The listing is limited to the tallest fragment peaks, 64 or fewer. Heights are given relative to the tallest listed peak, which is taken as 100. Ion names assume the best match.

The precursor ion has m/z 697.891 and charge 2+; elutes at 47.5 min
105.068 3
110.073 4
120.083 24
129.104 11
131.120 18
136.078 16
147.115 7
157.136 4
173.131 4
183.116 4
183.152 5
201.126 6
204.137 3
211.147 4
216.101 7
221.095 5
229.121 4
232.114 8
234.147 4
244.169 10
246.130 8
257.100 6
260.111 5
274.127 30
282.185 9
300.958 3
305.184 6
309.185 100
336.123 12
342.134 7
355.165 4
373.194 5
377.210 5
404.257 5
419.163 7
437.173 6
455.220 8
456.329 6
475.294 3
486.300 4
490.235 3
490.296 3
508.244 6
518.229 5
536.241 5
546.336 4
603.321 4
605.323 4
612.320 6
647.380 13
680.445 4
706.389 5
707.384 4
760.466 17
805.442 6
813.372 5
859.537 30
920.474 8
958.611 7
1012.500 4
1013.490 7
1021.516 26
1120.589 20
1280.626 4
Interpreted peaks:
y1 147.115
y2 234.147
y3 305.184
y4 404.257
y5 475.294
y6 546.336
y7 647.380
y8 760.466
y9 859.537
y10 958.611
b2 221.095
b3 336.123
b4 437.173
b5 536.241
y1-H2O 129.104
b4-H2O 419.163
b5-H2O 518.229
a5 508.244
imm Y 136.078
Match: YGDTVVLTAAVASK [0.99]
Mods: none
Elemental formula: C62H103N15O21
Calculated monoisotopic mass: 1393.7453 Da
Intensity explained: 29%
Cleavages seen: 12 of 13
Protein's organism: Carnobacterium maltaromaticum
Precursor neutral mass: 1393.767 Da
Residues whose order the peaks leave open: Y1-G2

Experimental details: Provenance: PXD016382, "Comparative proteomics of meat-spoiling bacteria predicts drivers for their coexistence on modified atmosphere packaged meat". Conditions of this sample: material: bacterial cells; medium: meat simulation medium; time: exponential growth phase. Cleavage enzyme: trypsin. Spectra were recorded on Q Exactive HF-X using HCD fragmentation.